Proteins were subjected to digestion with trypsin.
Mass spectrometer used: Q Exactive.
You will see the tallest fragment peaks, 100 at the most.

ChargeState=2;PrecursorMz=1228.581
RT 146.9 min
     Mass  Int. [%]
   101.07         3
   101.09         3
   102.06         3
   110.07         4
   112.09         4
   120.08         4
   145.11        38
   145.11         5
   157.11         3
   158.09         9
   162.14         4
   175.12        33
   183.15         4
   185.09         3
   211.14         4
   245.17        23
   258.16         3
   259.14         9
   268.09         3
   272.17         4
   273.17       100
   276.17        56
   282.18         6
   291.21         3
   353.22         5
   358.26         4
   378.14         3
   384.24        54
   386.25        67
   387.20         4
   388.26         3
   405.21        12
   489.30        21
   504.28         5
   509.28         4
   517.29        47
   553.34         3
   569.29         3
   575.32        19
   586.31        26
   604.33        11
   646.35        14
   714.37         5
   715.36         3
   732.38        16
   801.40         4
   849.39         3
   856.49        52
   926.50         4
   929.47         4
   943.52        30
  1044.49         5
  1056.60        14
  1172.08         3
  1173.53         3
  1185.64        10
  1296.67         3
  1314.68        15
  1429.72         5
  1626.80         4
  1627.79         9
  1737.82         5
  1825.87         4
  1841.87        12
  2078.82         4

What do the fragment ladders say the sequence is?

The precursor, m/z 1228.581 with charge state 2+, has neutral mass 2455.147 Da.

We read the y series from the C-terminus, starting from water plus a proton (19.018):
y1 175.12: +156.10 = R
y2 276.17: +101.05 = T
y3 405.21: +129.04 = E
y4 504.28: +99.07 = V
y5 575.32: +71.04 = A
y6 646.35: +71.03 = A
y8 856.49: +210.14 = maybe L/I + P; order not shown
y9 943.52: +87.03 = S
y10 1056.60: +113.08 = L/I
y11 1185.64: +129.04 = E
y12 1314.68: +129.04 = E
y13 1429.72: +115.04 = D
What remains between the final y ion and the whole peptide (MH+)? 1026.43 = a gap (residues unknown)

b series | from N-terminus | start H+ (1.007):
b1 273.17: +272.16 = Q with the terminal +144.10
b2 386.25: +113.08 = L/I
b3 517.29: +131.04 = M
b4 604.33: +87.04 = S
b5 732.38: +128.05 = Q

The complement of y 1429.72 lies 295.06 from b 732.38: a gap (residues unknown)

Partial sequence: (+144.10)-QLMSQ[gap 295.06]DEELS[gap 210.14]AAVETR. L stands for leucine or isoleucine, which have the same mass.

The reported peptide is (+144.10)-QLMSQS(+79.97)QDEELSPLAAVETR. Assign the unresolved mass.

The gap of 295.06 is S(+79.97)Q, calculated 295.057.
The gap of 210.14 is PL, calculated 210.137.
Calculated mass 2455.142 Da; observed 2455.147 Da.

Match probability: 0.99
Explained peaks: y1 = 175.12, y2 = 276.17, y3 = 405.21, y4 = 504.28, y5 = 575.32, y6 = 646.35, y8 = 856.49, y9 = 943.52, y10 = 1056.60, y11 = 1185.64, y12 = 1314.68, y13 = 1429.72, y13^2 = 715.36, b1 = 273.17, b2 = 386.25, b3 = 517.29, b4 = 604.33, b5 = 732.38, y1-18 = 157.11, y1-17 = 158.09, y2-18 = 258.16, y2-17 = 259.14, y3-18 = 387.20, y9-17 = 926.50, y12-18 = 1296.67, y15-98 = 1626.80, y17-98 = 1841.87, b4-18 = 586.31, b5-18 = 714.37, b6-98 = 801.40, b7-98 = 929.47, b8-98 = 1044.49, b9-98 = 1173.53, a1 = 245.17, a2 = 358.26, a3 = 489.30, int. PL-28 = 183.15, int. SP = 185.09, int. PL = 211.14, int. PLA = 282.18, int. PLAA = 353.22, immonium Q = 101.07, immonium E = 102.06, immonium R-17 = 112.09, intact tag = 145.11